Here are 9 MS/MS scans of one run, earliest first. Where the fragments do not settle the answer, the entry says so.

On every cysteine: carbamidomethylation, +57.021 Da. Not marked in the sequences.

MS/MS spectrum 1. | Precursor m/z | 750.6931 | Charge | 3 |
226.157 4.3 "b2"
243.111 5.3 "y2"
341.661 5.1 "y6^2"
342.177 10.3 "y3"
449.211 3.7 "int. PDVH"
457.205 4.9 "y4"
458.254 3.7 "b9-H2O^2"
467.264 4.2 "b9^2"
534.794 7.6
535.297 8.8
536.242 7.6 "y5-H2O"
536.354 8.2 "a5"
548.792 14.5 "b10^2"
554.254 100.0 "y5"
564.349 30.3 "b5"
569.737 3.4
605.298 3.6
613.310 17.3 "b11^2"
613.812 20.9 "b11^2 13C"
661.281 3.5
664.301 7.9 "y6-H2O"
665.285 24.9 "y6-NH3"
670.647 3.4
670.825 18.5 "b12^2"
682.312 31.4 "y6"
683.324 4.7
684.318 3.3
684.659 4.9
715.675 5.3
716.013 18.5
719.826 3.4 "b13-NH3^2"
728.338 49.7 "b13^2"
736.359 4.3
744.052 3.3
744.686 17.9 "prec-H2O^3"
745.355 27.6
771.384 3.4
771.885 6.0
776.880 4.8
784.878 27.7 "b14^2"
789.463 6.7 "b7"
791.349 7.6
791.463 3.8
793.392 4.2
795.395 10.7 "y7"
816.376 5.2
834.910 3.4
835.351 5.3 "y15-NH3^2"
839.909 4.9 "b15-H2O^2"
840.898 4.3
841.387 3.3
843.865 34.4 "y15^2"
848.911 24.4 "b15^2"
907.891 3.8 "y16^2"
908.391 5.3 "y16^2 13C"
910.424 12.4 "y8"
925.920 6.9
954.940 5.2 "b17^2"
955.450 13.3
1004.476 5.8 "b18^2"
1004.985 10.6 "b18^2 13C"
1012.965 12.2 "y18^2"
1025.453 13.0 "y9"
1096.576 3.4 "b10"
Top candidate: PKPIQPQSGYEDDIQPDVHS, 99%
Cleavages seen: 14 of 19; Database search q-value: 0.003

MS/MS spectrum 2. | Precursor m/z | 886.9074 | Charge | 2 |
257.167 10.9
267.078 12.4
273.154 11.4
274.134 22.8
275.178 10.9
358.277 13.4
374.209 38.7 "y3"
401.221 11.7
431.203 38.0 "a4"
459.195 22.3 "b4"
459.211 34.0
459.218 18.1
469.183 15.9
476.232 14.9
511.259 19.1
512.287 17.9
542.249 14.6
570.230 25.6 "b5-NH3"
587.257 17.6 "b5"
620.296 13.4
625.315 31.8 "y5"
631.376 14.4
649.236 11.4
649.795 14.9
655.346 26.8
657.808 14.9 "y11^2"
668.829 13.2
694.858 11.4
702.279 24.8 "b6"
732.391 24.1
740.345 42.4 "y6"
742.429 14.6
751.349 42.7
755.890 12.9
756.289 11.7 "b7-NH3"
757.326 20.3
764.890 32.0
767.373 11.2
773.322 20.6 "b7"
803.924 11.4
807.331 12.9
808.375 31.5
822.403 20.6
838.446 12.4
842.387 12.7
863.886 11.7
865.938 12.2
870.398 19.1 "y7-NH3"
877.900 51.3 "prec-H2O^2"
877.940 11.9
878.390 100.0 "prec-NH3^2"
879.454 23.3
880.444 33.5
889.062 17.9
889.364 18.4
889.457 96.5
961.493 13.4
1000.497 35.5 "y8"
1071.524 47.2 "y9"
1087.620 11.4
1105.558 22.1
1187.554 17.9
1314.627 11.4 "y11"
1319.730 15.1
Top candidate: GTNWQDAIFN[+0.9840]NHAQR, 95%
Cleavages seen: 7 of 14; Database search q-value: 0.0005

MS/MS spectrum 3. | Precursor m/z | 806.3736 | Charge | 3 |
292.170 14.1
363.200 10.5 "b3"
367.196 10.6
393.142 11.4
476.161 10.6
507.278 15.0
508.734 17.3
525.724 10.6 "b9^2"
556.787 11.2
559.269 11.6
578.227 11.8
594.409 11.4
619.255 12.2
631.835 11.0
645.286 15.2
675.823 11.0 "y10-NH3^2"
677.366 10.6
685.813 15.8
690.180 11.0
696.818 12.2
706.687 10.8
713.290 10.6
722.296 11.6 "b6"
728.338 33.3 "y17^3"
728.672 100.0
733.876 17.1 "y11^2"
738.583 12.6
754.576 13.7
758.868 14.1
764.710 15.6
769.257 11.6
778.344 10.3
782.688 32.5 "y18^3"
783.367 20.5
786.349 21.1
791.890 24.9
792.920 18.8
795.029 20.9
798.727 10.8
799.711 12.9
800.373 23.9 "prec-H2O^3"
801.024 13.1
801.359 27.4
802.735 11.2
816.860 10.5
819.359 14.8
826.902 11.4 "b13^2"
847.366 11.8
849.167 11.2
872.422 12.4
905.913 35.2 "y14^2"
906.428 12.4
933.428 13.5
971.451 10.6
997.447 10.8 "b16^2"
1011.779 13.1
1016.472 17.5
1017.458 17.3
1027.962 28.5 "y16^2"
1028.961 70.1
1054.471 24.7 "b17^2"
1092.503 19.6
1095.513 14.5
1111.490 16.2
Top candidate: AYKDEN[+0.9840]NDVWLFRPDENYK, 35%

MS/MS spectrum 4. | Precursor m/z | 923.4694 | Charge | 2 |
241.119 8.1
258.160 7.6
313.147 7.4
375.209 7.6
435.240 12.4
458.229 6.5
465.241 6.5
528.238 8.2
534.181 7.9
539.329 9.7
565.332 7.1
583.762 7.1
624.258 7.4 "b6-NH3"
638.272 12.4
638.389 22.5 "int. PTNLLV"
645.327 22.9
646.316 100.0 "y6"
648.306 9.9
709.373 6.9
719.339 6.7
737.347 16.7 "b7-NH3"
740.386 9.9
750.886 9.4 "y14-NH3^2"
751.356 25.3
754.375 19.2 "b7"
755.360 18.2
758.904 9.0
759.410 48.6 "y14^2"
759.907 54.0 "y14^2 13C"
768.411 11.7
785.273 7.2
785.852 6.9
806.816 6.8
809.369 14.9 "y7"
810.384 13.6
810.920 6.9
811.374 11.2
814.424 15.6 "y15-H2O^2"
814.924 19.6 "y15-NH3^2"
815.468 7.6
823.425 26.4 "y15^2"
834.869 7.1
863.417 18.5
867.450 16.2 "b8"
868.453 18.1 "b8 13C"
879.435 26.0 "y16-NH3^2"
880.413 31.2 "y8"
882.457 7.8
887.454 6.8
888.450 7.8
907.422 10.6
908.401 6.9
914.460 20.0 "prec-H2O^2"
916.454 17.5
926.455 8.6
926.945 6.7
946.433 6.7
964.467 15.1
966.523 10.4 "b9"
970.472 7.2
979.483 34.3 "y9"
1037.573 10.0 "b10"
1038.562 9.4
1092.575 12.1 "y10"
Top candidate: AEQPTNLLVAYPN[+0.9840]STAR, 80%

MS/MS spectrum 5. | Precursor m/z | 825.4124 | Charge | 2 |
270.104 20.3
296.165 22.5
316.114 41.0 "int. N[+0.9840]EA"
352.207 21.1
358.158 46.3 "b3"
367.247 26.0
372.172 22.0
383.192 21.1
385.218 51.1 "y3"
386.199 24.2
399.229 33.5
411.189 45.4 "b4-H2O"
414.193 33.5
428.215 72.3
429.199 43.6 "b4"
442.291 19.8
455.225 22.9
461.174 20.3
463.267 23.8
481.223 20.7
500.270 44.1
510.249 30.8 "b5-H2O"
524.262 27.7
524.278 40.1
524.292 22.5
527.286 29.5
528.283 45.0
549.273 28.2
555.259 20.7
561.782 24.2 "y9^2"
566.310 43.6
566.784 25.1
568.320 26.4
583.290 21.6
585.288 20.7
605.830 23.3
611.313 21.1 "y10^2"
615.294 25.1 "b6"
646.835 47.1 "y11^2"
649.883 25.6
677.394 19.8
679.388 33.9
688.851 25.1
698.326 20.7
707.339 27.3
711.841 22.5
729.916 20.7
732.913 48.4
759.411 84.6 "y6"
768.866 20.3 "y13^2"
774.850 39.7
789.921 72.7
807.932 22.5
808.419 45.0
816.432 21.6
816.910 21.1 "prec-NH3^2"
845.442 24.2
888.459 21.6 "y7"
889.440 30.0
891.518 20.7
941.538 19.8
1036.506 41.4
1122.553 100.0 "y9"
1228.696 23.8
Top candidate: LN[+0.9840]EAVSFENFLHTK, 90%
Cleavages seen: 8 of 13; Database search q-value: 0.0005

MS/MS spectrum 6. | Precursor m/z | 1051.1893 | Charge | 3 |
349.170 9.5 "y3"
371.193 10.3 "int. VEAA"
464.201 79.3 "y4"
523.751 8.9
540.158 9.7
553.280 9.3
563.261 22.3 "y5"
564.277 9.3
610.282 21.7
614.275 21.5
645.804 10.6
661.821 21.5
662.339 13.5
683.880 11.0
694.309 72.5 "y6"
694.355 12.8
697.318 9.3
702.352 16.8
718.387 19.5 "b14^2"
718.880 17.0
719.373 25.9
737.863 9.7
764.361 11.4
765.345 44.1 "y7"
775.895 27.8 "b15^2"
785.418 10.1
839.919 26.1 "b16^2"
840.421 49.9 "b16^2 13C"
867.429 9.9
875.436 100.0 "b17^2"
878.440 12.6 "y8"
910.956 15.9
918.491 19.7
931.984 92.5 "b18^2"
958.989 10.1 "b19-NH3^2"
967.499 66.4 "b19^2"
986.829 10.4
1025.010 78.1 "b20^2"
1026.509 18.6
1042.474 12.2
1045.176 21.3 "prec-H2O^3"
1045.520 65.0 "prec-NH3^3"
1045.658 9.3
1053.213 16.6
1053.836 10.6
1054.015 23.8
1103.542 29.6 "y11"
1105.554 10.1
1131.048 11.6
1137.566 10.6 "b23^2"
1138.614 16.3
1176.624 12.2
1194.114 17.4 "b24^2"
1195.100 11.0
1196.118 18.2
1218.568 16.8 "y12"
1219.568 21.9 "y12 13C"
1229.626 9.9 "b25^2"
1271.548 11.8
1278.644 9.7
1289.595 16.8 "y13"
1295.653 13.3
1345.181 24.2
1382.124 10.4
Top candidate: IAGRPEQAEVEAAIDQAIADGPALAMVN[+0.9840]SDK, 85%
Cleavages seen: 13 of 30; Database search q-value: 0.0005

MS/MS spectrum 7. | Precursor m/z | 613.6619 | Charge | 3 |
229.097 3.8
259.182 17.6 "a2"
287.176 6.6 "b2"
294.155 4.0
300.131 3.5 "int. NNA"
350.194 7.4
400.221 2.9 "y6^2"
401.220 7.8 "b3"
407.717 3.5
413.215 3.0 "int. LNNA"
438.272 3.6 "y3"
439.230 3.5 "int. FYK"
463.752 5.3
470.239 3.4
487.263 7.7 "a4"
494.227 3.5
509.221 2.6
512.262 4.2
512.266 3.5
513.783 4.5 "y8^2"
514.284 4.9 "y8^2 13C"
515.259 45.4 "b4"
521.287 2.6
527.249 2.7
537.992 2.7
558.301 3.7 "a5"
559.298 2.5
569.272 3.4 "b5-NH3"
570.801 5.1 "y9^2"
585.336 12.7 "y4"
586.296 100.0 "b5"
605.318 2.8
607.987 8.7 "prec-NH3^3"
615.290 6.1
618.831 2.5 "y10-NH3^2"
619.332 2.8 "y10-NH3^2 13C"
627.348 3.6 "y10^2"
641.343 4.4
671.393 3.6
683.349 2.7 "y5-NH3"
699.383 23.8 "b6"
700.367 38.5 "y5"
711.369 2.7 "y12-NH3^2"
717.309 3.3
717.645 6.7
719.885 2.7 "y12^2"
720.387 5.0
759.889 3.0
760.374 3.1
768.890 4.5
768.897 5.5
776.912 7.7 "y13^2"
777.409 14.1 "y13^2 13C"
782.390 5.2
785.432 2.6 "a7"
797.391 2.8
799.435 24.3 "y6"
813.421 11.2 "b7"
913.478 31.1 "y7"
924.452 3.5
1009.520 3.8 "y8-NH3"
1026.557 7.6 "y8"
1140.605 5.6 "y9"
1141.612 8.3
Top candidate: [+26.0157]-FLNNALNLNVDFYKK, 90%
Cleavages seen: 11 of 14; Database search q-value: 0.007

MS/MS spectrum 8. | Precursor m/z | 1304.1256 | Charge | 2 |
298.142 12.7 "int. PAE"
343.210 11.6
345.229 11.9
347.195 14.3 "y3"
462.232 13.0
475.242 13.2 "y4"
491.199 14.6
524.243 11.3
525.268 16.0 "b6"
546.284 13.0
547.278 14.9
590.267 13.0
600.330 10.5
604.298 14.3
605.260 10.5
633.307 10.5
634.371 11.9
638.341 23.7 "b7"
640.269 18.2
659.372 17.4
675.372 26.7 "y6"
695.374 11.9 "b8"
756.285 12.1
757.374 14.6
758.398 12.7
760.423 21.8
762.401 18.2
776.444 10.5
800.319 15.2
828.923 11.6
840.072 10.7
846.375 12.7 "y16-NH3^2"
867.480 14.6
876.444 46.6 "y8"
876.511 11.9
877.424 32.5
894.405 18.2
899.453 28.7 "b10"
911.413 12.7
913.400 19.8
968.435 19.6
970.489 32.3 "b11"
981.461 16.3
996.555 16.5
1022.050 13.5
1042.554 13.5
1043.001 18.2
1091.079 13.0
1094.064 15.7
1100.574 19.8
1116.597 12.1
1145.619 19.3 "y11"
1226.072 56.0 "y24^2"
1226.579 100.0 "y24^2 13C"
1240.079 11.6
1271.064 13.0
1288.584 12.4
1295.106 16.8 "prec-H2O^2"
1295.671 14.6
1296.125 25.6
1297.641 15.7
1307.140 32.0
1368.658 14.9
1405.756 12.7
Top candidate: GVPAEALGGFADMMN[+0.9840]GVISNLSQEAK, 80%

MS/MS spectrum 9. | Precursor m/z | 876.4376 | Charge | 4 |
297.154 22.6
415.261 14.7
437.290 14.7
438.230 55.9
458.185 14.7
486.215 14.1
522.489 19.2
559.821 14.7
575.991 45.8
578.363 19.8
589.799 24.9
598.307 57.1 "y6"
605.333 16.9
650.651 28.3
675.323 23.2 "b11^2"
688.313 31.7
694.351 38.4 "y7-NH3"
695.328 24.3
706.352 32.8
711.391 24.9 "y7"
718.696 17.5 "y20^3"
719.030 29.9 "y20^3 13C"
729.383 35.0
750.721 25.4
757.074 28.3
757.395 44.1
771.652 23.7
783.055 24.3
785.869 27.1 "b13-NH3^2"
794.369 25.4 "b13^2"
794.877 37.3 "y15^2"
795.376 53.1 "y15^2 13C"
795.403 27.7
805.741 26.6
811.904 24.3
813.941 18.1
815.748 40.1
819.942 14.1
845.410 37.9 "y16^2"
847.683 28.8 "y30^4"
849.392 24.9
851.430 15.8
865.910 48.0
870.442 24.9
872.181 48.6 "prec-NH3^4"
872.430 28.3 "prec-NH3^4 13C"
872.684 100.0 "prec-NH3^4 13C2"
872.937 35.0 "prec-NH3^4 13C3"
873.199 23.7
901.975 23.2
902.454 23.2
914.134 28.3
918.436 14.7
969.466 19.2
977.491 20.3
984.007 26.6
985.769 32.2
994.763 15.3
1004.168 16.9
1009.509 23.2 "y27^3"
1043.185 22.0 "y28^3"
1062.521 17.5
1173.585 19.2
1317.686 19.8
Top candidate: N[+0.9840]FITPFDREDIHTLITSIDNVADYLHGAASR, 25%; alternatively NFITPFDREDIHTLITSIDN[+0.9840]VADYLHGAASR, 15%; alternatively NFITPFDREDIHTLITSIDNVADYLHGAASR at M+1, 10%

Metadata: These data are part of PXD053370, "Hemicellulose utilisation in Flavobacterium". This one is from Flavobacterium sp. F52. Proteins were subjected to digestion with trypsin. For these measurements the instrument was Orbitrap Fusion.